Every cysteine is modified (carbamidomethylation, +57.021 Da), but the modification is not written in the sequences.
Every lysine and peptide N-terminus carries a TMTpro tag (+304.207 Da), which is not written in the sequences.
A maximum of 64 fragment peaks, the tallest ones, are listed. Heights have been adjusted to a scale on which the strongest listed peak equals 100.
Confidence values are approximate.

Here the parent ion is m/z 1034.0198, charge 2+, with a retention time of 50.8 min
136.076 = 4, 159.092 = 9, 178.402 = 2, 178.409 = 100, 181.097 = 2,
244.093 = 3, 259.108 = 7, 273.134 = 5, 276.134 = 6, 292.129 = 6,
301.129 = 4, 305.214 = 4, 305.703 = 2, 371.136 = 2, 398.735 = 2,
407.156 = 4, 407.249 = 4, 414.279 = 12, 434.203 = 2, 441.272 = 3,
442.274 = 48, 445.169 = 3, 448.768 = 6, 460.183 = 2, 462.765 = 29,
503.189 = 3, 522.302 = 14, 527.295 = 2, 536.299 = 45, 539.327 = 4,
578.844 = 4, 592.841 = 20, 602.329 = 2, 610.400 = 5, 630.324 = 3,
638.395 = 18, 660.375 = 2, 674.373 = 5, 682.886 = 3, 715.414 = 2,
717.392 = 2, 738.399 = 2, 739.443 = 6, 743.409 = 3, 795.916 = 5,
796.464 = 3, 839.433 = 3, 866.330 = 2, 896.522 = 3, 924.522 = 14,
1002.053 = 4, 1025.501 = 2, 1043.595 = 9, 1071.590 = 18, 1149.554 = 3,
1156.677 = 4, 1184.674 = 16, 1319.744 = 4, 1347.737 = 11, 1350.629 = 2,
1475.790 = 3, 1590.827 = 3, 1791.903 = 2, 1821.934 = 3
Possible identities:
* HPVTGQFLYQDSNWA - very strong
Calculated monoisotopic mass: 2066.0182 Da
Error: +3.3 ppm
Matched intensity: 62%
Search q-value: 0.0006
Termini: one end was not made by the enzyme
Order not fixed by the main ion series: W14-A15
Fragment annotation:
136.08 Y immonium
159.09 W immonium
244.09 internal QD
273.13 internal NW-CO
276.13 y2
292.13 internal YQ
301.13 internal NW
305.21 tag ion
407.16 internal YQD
414.28 a1
434.20 internal TGQF
442.27 b1
445.17 internal QDSN
460.18 y4-NH3
503.19 internal DSNW
527.30 b7-H2O 2+
536.30 b7 2+
539.33 b2
592.84 b8 2+
610.40 a3
630.32 internal PVTGQF
638.40 b3
674.37 b9 2+
738.40 b10 2+
739.44 b4
795.92 b11 2+
796.46 b5
839.43 b12 2+
866.33 y7-NH3
896.52 a6
924.52 b6
1025.50 parent-NH3 2+
1043.60 a7
1071.59 b7
1156.68 a8
1184.67 b8
1319.74 a9
1347.74 b9
1475.79 b10
1590.83 b11
1791.90 b13

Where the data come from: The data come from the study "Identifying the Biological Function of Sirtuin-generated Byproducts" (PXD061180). The origin of the sample is Homo sapiens. Experimental condition: strain: HCT116; material: cell lysate; extract: soluble fraction after 48-58 °C heat gradient; multiplexed treatments: water control, O-acetyl-ADP-ribose, ADP-ribose, nicotinamide, NAD, AMP (1 mM each). Proteolysis was carried out with trypsin. Fragmentation: HCD; instrument: Orbitrap Fusion Lumos.